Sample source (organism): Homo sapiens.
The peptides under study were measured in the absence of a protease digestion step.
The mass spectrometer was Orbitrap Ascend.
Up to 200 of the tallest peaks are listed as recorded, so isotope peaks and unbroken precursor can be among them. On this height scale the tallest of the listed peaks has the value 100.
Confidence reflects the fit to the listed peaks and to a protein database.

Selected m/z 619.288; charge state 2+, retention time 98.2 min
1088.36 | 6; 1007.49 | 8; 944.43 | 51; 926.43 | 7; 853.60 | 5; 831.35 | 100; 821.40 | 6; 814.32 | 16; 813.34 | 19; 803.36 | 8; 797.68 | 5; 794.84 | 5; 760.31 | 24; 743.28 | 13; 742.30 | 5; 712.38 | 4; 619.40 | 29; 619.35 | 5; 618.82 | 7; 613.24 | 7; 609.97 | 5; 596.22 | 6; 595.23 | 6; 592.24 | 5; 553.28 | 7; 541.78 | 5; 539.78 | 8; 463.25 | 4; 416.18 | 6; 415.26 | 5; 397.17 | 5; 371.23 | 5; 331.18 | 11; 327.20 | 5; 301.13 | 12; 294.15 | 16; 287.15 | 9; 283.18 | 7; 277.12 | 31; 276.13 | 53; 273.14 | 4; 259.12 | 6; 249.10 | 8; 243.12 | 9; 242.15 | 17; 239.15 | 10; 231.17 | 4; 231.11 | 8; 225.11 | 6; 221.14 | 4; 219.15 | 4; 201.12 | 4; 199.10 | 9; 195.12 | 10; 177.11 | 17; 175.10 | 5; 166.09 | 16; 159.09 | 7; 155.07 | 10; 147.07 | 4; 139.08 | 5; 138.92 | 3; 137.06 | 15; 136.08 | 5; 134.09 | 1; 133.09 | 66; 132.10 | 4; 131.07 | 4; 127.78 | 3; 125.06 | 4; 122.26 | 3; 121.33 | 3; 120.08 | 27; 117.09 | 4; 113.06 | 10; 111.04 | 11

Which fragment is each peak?
  166.09 y1 +F
  294.15 y2 +Q
  397.17 b3 +QHM
  613.24 b5 +TD
  760.31 b6 +F
  831.35 b7 +A
  416.18 b7^2
  944.43 b8 +I
  276.13 y2-H2O
  277.12 y2-NH3
  249.10 b2-NH3
  595.23 b5-H2O
  596.22 b5-NH3
  742.30 b6-H2O
  743.28 b6-NH3
  813.34 b7-H2O
  814.32 b7-NH3
  926.43 b8-H2O
  242.15 internal IQ
  120.08 Imm-F

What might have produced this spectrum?
QHMTDFAIQF
Probability correct: 99%